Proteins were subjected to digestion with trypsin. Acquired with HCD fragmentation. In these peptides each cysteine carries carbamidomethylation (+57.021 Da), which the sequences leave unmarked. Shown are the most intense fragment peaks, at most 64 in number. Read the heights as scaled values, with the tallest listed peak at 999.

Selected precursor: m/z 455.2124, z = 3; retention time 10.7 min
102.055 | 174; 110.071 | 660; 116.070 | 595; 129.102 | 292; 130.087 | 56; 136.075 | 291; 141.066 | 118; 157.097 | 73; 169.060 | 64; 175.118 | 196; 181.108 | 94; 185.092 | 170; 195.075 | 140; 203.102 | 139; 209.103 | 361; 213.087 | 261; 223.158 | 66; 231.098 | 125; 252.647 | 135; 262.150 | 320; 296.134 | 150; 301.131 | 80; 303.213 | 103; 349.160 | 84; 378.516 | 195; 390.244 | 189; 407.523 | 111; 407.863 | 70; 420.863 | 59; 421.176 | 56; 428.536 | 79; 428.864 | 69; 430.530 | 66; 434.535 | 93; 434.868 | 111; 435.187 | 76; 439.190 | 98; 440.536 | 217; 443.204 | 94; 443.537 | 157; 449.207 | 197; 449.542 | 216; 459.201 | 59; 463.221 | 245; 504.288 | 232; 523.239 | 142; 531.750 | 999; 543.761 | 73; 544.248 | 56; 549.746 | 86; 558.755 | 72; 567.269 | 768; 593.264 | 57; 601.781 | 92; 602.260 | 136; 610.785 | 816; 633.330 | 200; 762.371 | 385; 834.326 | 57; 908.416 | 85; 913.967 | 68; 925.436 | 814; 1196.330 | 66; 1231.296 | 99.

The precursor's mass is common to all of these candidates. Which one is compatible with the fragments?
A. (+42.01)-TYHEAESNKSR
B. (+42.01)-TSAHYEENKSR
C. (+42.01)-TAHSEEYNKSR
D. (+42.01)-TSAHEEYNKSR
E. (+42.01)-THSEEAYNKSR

Candidate B, (+42.01)-TSAHYEENKSR. b and y ions matched to peaks: 6 for A, 15 for B, 9 for C, 12 for D and 7 for E.

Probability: 0.99
Annotation: 531.750 = y8++; 610.785 = y10++; 925.436 = y7+; 567.269 = y9++; 110.071 = immonium H; 116.070 = a1+; 762.371 = y6+; 209.103 = AH internal; 262.150 = y2+; 136.075 = immonium Y; 213.087 = b2-H2O+; 463.221 = y7++; 504.288 = y4+; 449.542 = precursor-H2O+++ isotope; 633.330 = y5+; 449.207 = precursor-H2O+++; 175.118 = y1+; 378.516 = y9+++; 390.244 = y3+; 102.055 = immonium E; 296.134 = SAH internal; 523.239 = y8-NH3++; 203.102 = a2+; 602.260 = b5+; 252.647 = y4++; 231.098 = b2+; 407.523 = y10+++; 439.190 = b4+; 181.108 = AH-CO internal; 601.781 = y10-H2O++; 908.416 = y7-NH3+; 301.131 = HY internal; 558.755 = y9-NH3++; 459.201 = SAHY internal